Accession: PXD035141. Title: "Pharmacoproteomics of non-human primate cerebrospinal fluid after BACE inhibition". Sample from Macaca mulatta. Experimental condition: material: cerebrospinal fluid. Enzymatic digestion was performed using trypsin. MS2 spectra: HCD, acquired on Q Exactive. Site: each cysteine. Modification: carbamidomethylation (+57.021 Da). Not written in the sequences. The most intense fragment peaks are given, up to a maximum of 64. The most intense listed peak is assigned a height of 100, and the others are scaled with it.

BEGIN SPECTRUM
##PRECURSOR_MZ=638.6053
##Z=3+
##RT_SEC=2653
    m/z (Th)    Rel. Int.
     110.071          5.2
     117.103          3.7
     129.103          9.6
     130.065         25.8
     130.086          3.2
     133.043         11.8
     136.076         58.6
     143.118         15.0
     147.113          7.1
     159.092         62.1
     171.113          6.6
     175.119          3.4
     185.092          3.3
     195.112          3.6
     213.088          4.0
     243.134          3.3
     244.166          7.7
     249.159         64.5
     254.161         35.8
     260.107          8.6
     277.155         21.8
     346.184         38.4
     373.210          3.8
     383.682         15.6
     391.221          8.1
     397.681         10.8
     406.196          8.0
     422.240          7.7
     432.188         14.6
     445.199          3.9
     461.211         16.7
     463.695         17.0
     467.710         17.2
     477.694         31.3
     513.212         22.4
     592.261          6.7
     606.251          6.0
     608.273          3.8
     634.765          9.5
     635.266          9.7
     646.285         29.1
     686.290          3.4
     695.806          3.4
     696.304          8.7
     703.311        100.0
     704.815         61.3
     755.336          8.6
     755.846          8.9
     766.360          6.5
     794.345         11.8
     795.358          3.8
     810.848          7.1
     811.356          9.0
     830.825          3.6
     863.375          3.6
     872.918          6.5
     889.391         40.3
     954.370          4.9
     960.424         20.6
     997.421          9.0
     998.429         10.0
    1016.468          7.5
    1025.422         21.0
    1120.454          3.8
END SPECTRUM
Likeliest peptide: RPHCGWCAWGGQDGGGR
Conf.: almost certain, 99%
PTMs: only the fixed ones
Chemical formula: C79H112N30O23S2
Mass error: -0.9 ppm
Share of listed intensity explained: 54%
Bond coverage: 11 of 16
Precursor neutral mass: 1912.794 Da
Peak annotations:
110.07	imm H
133.04	imm C(cam)
159.09	imm W
175.12	y1
254.16	b2
346.18	y4
373.21	b3-H2O
391.22	b3
397.68	b6++
445.20	y9++
461.21	y5
477.69	b7++
513.21	b8++
606.25	b9++
608.27	b5
634.77	b10++
635.27	b10++ iso1
646.29	y7
686.29	y8-NH3
703.31	y8
766.36	a6
794.35	b6
830.83	y15++
889.39	y9
954.37	b7
960.42	y10
997.42	a8
998.43	a8 iso1
1025.42	b8
1120.45	y11